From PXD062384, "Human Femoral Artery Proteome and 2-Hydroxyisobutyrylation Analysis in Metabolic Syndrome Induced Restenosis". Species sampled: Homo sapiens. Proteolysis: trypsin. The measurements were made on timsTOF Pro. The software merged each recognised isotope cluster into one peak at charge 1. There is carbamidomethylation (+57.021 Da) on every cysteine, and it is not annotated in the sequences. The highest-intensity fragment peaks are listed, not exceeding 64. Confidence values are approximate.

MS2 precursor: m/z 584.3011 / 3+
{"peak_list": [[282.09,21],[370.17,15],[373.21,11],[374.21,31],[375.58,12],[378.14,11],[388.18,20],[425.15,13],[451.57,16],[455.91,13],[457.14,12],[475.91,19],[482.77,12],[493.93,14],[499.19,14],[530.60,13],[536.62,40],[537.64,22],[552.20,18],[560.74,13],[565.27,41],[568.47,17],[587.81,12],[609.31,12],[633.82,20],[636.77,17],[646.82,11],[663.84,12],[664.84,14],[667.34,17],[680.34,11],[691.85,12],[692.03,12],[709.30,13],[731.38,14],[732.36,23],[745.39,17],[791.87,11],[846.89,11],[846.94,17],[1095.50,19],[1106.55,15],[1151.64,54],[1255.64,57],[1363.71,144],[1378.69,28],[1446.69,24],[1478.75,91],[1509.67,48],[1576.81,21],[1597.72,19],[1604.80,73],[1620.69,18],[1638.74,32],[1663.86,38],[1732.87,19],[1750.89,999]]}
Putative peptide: SGKDPN[+0.9840]HFRPAGLPEK
Reliability: 70%
Interpreted peaks:
* 370.17 = b4-H2O
* 373.21 = y3
* 388.18 = b4
* 1151.64 = y10
* 1363.71 = y12
* 1378.69 = b13
* 1478.75 = y13
* 1604.80 = b15
* 1663.86 = y15
* 1750.89 = prec